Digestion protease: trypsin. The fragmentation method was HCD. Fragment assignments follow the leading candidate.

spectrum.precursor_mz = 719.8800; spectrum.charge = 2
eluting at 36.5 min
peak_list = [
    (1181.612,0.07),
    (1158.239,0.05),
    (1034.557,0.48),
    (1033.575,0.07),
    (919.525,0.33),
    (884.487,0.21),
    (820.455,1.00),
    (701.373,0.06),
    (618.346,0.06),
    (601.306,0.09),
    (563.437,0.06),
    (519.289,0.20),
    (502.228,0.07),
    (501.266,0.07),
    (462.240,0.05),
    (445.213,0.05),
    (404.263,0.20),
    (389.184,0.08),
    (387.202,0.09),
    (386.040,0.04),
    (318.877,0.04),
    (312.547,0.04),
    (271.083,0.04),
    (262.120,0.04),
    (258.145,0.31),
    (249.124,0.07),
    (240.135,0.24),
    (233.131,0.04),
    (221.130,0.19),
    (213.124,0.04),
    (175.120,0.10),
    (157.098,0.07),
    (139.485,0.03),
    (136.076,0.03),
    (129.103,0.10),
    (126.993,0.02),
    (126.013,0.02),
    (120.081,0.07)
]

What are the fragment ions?
y1 +R (175.120); y3 +TK (404.263); y4 +D (519.289); y7 +TTV (820.455); y8 +V (919.525); y9 +N(+0.98) (1034.557); y10 +F (1181.612); b2 +GV (157.098); b3 +T (258.145); b3-18 (240.135); b4-18 (387.202); b5-18 (502.228); b6-18 (601.306); a2 (129.103); internal TF-28 (221.130); internal TF (249.124); F immonium (120.081)

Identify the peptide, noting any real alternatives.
{"GVTFN(+0.98)VTTVDTKR": "firm"}

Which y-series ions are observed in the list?
y1, y3, y4, y7, y8, y9 and y10.

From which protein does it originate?
Chloride intracellular channel protein 1 (CLIC1, O00299), residues 38 to 50.

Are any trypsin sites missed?
Missed cleavage count: 1; located after K12.

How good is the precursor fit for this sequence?
Error in ppm: -0.6 (calculated m/z 719.8805).